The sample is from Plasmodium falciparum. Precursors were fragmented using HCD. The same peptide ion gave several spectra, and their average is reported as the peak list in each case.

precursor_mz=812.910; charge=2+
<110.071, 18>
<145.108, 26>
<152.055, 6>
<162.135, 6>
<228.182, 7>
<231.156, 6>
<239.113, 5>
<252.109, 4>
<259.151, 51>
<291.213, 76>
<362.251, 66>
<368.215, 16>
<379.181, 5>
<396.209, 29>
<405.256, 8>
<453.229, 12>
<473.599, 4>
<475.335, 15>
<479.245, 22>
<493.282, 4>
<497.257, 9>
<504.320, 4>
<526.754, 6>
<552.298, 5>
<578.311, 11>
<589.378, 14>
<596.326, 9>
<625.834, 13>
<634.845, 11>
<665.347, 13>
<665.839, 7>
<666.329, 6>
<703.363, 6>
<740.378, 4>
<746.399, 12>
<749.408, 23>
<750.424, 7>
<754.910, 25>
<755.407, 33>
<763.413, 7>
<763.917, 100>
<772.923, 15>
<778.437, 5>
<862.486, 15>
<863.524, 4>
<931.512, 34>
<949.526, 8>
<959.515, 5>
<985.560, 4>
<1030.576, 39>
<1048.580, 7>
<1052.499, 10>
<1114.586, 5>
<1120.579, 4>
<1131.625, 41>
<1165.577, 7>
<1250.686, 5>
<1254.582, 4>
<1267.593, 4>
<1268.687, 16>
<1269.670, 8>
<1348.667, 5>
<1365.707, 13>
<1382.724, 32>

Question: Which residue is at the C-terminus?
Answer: Lysine, i.e. K.

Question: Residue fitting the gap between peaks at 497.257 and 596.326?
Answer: A gap of 99.069 fits valine (V), residue mass 99.068.

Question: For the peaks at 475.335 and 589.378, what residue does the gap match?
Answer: With a residue mass of 114.043, asparagine (N) matches the gap of 114.043.

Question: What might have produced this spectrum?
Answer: [+144.1021]-NHTVS[+79.9663]LC[+57.0215]NIAK[+144.1021]
Confidence in the match: strong, 95%
Close rivals: none

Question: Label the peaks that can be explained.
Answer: {"110.071": "Imm-H", "145.108": "tag ion", "231.156": "a1", "239.113": "HT internal", "259.151": "b1", "291.213": "y1", "362.251": "y2", "368.215": "a2", "379.181": "b2-NH3", "396.209": "b2", "475.335": "y3", "479.245": "b3-H2O", "497.257": "b3", "526.754": "b8-H3PO4++", "578.311": "b4-H2O", "589.378": "y4", "596.326": "b4", "634.845": "y10-H3PO4++", "665.347": "b5-H3PO4", "749.408": "y5", "763.917": "p-H3PO4++", "778.437": "b6-H3PO4", "862.486": "y6", "931.512": "y7-H3PO4", "1030.576": "y8-H3PO4", "1052.499": "b8-H3PO4", "1131.625": "y9-H3PO4", "1165.577": "b9-H3PO4", "1268.687": "y10-H3PO4", "1269.670": "y10-H3PO4 isotope"}

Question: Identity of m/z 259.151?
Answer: m/z 259.151 is identified as b1, representing the first residue (N), charge 1+.